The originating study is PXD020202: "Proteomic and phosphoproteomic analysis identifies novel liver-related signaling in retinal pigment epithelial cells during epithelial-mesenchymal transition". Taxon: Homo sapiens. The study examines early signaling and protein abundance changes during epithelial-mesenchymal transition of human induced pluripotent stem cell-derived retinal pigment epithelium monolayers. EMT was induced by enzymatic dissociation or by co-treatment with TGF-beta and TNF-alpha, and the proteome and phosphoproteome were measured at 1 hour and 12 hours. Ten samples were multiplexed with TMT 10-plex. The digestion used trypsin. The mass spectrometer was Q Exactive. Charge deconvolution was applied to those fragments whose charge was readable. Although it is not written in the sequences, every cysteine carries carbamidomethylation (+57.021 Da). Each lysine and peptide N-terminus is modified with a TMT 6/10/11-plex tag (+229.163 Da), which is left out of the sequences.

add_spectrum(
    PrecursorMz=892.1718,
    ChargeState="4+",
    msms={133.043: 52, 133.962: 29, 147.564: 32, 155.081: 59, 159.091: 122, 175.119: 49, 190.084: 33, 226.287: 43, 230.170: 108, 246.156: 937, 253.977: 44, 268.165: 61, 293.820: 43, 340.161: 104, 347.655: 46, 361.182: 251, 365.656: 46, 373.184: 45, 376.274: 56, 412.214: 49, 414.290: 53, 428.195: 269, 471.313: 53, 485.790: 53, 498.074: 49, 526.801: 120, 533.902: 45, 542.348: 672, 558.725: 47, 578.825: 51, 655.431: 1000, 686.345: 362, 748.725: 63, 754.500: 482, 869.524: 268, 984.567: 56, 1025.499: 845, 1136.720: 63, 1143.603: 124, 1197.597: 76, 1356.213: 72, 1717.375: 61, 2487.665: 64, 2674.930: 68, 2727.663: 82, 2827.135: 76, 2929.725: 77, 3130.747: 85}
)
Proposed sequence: ALGALVDNCAPGLCPDWEAWDPNQPVEN[Deamidated]AR
Match probability: 90%
Formula: C152[13C]4H234N41[15N]O50S2
Mass error: -0.7 ppm
Matched intensity: 78%
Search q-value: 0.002
Protein: Filamin-C (FLNC, Q14315)
Precursor neutral mass: 3564.658 Da
Order not fixed by the main ion series: A1-L2, N8-C9, A10-D21, P22-Q24, P25-E27
Interpreted peaks: {"655.431": "b(5)", "246.156": "y(2)", "1025.499": "y(9)", "542.348": "b(4)", "754.500": "b(6)", "686.345": "y(6)", "428.195": "int PGLC", "869.524": "b(7)", "361.182": "y(3)", "1143.603": "b(9)", "159.091": "immonium W", "230.170": "whole tag", "340.161": "int PNQ", "268.165": "int PGL", "155.081": "int PG", "471.313": "b(3)", "414.290": "b(2)", "133.043": "immonium C(cam)", "175.119": "y(1)"}